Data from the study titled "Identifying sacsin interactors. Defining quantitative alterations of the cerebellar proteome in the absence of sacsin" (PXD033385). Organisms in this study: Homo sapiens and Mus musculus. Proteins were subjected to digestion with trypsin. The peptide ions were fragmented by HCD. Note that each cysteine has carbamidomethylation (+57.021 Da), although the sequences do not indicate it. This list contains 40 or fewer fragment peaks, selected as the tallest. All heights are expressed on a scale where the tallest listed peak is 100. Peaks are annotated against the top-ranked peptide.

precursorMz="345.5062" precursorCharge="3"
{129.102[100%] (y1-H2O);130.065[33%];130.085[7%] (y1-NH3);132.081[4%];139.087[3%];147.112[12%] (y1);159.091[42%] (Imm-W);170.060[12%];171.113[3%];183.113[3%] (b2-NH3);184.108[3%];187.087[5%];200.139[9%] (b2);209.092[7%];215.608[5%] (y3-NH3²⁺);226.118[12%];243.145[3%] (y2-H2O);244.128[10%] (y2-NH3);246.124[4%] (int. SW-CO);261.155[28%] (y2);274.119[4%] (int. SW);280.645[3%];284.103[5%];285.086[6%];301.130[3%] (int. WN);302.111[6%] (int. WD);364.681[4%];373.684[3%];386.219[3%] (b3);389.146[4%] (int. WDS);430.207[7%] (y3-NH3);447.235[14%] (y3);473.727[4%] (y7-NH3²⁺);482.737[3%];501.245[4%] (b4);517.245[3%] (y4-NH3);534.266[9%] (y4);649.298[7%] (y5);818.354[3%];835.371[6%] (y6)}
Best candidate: AKWDSWNK (0.99)
Calculated monoisotopic mass: 1033.4981 Da; Mass error: -1.3 ppm; Intensity explained: 74%; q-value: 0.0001; Protein's organism: Mus musculus; Observed mass: 1033.497 Da; Stretches of unproven order: A1-K2